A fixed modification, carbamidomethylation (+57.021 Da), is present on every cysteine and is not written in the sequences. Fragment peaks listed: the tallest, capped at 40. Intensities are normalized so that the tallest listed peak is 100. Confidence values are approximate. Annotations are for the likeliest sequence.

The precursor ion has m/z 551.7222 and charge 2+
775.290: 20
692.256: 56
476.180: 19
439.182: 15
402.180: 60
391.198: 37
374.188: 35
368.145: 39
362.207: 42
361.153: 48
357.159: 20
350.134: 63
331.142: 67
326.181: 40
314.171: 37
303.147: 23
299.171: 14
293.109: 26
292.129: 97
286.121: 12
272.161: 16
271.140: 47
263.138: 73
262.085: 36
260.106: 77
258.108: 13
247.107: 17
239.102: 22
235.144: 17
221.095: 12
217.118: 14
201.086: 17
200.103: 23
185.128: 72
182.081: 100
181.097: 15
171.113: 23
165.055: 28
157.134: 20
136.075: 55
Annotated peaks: 182.08 y1 +Y, 262.09 b2 +M(+15.99)N, 361.15 b3 +V, 476.18 b4 +D, 692.26 b6 +TD, 292.13 y2-H2O, 293.11 y2-NH3, 775.29 b7-H2O, 136.08 immonium Y
Shortlist:
* M(+15.99)NVDTDTQY [0.99]
Chemical formula: C44H67N11O20S | Error: +1.3 ppm | Explained intensity: 31% | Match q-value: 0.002 | Residues whose order the peaks leave open: M1-N2, T5-D6, T7-Q8

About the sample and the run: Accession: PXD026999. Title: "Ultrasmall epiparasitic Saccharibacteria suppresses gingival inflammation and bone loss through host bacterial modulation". The sample material stems from Schaalia odontolytica. Sample details: material: cell wall; medium: brain heart infusion (BHI) broth; time: 24 h growth; extract: mutanolysin-released cell wall proteins. Cleavage enzyme: trypsin. Instrument = Orbitrap Fusion.